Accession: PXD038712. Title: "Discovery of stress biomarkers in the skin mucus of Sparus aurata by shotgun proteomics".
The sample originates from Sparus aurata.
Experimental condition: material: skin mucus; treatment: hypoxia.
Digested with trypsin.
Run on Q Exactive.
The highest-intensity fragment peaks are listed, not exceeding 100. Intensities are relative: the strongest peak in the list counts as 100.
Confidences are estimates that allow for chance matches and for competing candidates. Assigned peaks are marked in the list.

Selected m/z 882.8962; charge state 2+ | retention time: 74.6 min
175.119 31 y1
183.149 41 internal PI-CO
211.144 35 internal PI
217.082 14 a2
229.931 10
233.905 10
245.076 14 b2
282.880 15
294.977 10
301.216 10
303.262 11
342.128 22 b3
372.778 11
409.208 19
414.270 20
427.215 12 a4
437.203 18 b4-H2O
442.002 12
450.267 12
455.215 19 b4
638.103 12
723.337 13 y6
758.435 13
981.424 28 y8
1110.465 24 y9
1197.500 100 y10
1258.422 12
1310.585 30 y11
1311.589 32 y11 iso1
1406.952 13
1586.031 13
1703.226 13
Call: EDPIISEEEAAQYDR (0.99)
Modified residues: none
Chemical formula: C74H113N19O31
Calculated mass: 1763.7850 Da
Error: -4.0 ppm
Intensity explained: 67%
From protein: SUMO-activating enzyme subunit 1 (SAE1, A0A671WGM5)
Taxon: Sparus aurata
Order taken from the database: E1-D2, A10-D14